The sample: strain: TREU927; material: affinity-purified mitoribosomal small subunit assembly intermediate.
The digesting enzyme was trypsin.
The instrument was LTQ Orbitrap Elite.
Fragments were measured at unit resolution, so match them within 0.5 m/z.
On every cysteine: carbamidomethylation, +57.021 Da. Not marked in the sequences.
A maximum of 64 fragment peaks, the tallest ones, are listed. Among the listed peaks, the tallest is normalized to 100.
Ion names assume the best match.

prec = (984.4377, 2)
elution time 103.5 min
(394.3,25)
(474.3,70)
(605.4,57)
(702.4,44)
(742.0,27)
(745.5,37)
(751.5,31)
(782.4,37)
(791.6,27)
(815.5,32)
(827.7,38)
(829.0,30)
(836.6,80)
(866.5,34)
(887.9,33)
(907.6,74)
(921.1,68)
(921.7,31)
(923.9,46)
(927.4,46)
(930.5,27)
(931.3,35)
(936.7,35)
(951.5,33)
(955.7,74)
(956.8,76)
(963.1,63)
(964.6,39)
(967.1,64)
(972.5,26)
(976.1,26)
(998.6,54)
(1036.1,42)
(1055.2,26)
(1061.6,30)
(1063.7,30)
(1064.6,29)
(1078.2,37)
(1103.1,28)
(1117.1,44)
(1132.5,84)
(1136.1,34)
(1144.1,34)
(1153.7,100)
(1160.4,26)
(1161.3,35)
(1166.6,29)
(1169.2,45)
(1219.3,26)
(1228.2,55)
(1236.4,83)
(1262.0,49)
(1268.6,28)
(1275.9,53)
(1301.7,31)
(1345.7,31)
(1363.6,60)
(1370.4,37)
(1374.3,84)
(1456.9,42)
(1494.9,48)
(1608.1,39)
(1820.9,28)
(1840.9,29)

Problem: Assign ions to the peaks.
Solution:
474.3: y4
605.4: y5
702.4: b6
791.6: y14^2+
815.5: b7
836.6: y7
907.6: y8
930.5: b8
1061.6: b9
1132.5: b10
1153.7: y10
1363.6: b12

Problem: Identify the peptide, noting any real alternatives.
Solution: (-17.03)-QFQTDVIDMACAMLGER (confidence 99%)

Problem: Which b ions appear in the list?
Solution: b6, b7, b8, b9, b10 and b12.

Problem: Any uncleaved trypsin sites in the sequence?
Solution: Count: 0.

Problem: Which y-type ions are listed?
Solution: y4, y5, y7, y8, y10 and y14.

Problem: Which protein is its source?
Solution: KOW domain-containing protein (Tb03.30P12.320, Q57ZE0), residues 321 to 337.